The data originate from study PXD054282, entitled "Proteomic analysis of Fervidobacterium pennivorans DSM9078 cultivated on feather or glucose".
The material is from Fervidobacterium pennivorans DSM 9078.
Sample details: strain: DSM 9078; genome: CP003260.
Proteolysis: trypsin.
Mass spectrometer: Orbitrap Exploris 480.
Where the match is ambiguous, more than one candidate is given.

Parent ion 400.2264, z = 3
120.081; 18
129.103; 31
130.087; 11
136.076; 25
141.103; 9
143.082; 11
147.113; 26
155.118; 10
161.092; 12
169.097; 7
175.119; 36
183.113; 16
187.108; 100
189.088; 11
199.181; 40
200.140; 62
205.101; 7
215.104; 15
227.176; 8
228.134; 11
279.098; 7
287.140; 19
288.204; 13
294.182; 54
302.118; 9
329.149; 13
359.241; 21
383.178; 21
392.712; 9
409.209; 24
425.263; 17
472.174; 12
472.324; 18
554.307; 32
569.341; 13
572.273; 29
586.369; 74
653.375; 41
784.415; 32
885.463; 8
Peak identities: 175.12 (y1); 288.20 (y2); 425.26 (y3); 554.31 (y4); 653.38 (y5); 784.42 (y6); 392.71 (y6 2+); 885.46 (y7); 227.18 (b2); 199.18 (a2)
Hits:
#1 LLSTMVEHIR (confident)
PTMs: none
Calculated mass: 1197.6540 Da
Cleavages seen: 8 of 9
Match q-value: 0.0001
Organism: Fervidobacterium pennivorans